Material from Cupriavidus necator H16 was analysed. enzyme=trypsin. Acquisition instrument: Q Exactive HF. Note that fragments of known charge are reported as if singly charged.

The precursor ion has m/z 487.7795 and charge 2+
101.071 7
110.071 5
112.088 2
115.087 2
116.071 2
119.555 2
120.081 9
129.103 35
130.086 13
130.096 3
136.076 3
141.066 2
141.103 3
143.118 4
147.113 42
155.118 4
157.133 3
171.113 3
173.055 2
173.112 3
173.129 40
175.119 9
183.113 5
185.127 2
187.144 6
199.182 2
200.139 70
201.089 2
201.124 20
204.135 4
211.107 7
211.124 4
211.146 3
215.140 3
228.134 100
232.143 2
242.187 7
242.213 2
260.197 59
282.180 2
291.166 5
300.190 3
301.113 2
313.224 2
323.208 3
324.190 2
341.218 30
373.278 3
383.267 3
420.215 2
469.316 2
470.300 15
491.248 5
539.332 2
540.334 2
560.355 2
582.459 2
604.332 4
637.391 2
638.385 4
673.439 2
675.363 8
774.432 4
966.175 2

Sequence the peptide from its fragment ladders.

The precursor ion (m/z 487.7795, charge 2+) has a neutral mass of 973.544 Da.

We read the y series from the C-terminus, starting from water plus a proton (19.018):
y1 147.113: +128.095 = K
y2 204.135: +57.022 = G
y3 291.166: +87.031 = S
y4 420.215: +129.049 = E
y5 491.248: +71.033 = A
y6 604.332: +113.084 = L/I
y7 675.363: +71.031 = A
y8 774.432: +99.069 = V
Taking the last y ion from MH+ leaves 200.12 = a gap consistent with L/I + S, or T + V

b ladder, read from the N-terminal end, beginning with a proton (1.007):
b2 201.124: +200.117 = a gap consistent with L/I + S, or T + V
b3 300.190: +99.066 = V

These steps get as far as [200.117]VALAESGK, leaving the gaps open. Mass does not tell L from I, so L stands for either.

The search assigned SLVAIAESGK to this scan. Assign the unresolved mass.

SL weighs 200.116, for the gap of 200.117.
Peptide mass: 973.544 Da (calculated).

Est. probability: 0.99
Peaks accounted for: 129.10 (y1-H2O), 130.09 (y1-NH3), 147.11 (y1), 173.13 (a2), 183.11 (b2-H2O), 201.12 (b2), 204.14 (y2), 282.18 (b3-H2O), 291.17 (y3), 300.19 (b3), 420.22 (y4), 491.25 (y5), 604.33 (y6), 675.36 (y7), 774.43 (y8)